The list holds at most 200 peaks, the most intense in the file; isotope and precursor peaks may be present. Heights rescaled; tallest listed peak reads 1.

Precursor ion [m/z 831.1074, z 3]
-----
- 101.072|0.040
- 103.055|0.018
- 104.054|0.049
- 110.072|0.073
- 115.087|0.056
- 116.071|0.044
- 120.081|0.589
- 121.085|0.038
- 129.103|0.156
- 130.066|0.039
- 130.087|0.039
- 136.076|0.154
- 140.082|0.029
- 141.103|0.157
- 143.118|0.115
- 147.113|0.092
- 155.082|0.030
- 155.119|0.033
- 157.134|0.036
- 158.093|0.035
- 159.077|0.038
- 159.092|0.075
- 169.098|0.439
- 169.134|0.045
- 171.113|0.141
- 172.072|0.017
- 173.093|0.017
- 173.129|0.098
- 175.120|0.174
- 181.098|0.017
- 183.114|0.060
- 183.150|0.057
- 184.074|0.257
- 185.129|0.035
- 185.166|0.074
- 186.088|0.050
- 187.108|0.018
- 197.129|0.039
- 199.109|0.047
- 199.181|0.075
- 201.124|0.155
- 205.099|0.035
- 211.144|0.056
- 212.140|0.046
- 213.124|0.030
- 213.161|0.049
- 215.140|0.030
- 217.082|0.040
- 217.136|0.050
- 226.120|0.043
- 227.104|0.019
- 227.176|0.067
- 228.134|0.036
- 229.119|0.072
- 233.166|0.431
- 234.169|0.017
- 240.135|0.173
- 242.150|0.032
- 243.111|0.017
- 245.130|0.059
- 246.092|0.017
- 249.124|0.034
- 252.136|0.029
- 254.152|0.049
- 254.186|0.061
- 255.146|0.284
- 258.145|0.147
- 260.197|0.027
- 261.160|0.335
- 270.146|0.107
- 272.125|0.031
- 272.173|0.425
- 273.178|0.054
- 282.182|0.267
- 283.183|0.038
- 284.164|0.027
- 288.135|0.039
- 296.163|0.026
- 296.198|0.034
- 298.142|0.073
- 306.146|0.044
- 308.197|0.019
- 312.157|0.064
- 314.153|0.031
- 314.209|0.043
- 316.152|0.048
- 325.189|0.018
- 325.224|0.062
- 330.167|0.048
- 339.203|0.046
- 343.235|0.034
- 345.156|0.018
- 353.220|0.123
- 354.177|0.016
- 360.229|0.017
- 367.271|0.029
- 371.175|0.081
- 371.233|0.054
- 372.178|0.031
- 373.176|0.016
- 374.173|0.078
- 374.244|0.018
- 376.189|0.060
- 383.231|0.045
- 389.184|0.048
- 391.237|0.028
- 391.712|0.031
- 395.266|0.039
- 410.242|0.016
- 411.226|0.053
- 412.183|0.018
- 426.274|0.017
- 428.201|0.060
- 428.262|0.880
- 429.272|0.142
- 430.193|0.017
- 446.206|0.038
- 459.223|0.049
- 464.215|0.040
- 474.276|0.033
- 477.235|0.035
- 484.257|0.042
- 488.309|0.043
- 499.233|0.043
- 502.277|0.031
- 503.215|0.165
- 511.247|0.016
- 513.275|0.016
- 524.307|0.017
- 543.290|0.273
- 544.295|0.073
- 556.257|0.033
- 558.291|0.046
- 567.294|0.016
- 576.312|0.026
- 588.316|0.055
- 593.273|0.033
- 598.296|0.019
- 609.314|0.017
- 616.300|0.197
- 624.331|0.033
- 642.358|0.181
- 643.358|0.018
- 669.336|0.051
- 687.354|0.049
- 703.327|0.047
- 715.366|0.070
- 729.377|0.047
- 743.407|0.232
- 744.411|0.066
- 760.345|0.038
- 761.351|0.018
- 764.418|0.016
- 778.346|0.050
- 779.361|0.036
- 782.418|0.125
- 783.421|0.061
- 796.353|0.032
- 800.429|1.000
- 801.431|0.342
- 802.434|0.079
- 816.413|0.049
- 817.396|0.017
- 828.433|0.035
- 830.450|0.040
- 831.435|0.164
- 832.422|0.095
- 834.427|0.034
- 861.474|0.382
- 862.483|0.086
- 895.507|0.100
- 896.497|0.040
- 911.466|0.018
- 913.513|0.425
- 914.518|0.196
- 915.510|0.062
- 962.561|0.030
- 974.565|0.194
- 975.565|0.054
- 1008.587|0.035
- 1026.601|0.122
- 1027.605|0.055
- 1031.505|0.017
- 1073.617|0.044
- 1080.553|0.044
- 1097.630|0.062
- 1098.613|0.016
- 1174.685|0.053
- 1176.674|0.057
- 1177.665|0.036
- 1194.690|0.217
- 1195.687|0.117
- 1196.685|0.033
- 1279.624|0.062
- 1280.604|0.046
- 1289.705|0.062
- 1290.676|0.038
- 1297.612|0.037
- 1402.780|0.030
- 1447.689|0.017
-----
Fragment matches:
y1 175.120
y2 272.173
y4 428.262
y5 543.290
y6 642.358
y7 743.407
y8 800.429
y9 913.513
y10 1026.601
y11 1097.630
y12 1194.690
b2 171.113
b3 258.145
b4 371.233
b5 502.277
b8 687.354
b9 834.427
b14 1297.612
y1-17 158.093
y2-17 255.146
y8-18 782.418
y8-18^2 391.712
y9-18 895.507
y9-17 896.497
y10-18 1008.587
y12-18 1176.674
b3-18 240.135
b4-18 353.220
b5-18 484.257
b7-18 598.296
b8-18 669.336
b9-18 816.413
b12-18 1031.505
b14-18 1279.624
b16-18 1447.689
a2 143.118
a4 343.235
a5 474.276
internal PA-28 141.103
internal AI-28 157.134
internal GT 159.077
internal PA 169.098
internal VP-28 169.134
internal LS-28 173.129
internal TP-18 181.098
internal LS-18 183.114
internal AI 185.129
internal GGA 186.088
internal VP 197.129
internal TP 199.109
internal IL-28 199.181
internal LS 201.124
internal FG 205.099
internal IL 227.176
internal MGG 246.092
internal FT 249.124
internal TPA-18 252.136
internal GVP 254.152
internal TPA 270.146
internal VDG 272.125
internal PAI 282.182
internal FGT-18 288.135
internal LSL-18 296.198
internal TVD-18 298.142
internal FGT 306.146
internal LSL 314.209
internal TVD 316.152
internal GTVD 373.176
internal TPAI 383.231
internal SLMG 389.184
internal PAIL 395.266
imm. M 104.054
imm. F 120.081
imm. F 13C 121.085
y2 13C 273.178
internal PAI 13C 283.183
y5 13C 544.295
y6 13C 643.358
y7 13C 744.411
y8-18 13C 783.421
y8 13C 801.431
y8 13C2 802.434
y9 13C 914.518
y10 13C 1027.605
y12 13C 1195.687
y12 13C2 1196.685
Candidates:
* GLSLMGGAFGTGFTPAILGTVDGVPR 99%
Chemical formula: C112H179N29O33S | Calculated monoisotopic mass: 2490.2941 Da | Precursor mass error: +2.5 ppm | Share of listed intensity explained: 60% | Backbone bonds with an ion: 17 of 25 | Protein match: Uridine nucleosidase Urh1 (NCU02055, Q7SDE3) | Location: 157-182 | Species: Neurospora crassa | Precursor neutral mass: 2490.300 Da | Order not fixed by the main ion series: G1-L2, G6-A8, G10-T14, G23-V24

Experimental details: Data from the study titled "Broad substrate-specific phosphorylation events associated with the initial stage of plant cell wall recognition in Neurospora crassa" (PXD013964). In terms of species, the sample is from Neurospora crassa. Enzymatic digestion was performed using trypsin. Analysis was carried out on Q Exactive.